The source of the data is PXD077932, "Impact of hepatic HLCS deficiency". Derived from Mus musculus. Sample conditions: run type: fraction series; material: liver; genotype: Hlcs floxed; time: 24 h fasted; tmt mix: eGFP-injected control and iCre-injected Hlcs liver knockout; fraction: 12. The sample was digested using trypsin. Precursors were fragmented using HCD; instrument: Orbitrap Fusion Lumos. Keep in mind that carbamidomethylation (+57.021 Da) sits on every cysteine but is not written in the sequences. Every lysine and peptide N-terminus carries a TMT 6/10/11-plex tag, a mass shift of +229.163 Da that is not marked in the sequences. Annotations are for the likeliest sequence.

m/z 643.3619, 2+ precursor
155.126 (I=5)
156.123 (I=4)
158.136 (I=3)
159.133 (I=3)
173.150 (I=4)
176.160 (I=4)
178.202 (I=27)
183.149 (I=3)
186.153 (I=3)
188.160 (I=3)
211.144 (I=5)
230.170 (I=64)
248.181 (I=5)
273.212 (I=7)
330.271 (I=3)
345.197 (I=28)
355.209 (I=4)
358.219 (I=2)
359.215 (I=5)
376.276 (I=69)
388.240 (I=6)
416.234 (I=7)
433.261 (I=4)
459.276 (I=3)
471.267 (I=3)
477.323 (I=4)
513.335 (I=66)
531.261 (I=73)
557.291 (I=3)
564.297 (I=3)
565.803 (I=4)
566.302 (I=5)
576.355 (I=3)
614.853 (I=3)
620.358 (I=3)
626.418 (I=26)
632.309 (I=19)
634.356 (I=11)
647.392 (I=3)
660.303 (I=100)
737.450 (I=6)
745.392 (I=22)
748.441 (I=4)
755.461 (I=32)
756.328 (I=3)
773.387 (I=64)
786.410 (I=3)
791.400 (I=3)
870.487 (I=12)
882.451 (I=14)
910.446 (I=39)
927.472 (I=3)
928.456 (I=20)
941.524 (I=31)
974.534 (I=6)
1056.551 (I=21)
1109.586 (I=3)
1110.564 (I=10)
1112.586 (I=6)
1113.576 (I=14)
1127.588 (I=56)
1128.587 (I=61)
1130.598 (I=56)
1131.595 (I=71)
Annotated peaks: 376.276 -> y1, 513.335 -> y2, 626.418 -> y3, 755.461 -> y4, 870.487 -> y5, 941.524 -> y6, 471.267 -> y6^2, 345.197 -> b1, 416.234 -> b2, 531.261 -> b3, 660.303 -> b4, 773.387 -> b5, 910.446 -> b6, 737.450 -> y4-H2O, 388.240 -> a2, 632.309 -> a4, 745.392 -> a5, 882.451 -> a6, 634.356 -> parent-H2O^2, 230.170 -> cleaved tag
Sequences that fit:
#1 DADEIHK | 98%
Molecular formula: C50[13C]8H94N12[15N]2O18
Error: +1.0 ppm
Matched intensity: 60%
Backbone bonds with an ion: 6 of 6
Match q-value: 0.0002
Measured neutral mass: 1284.709 Da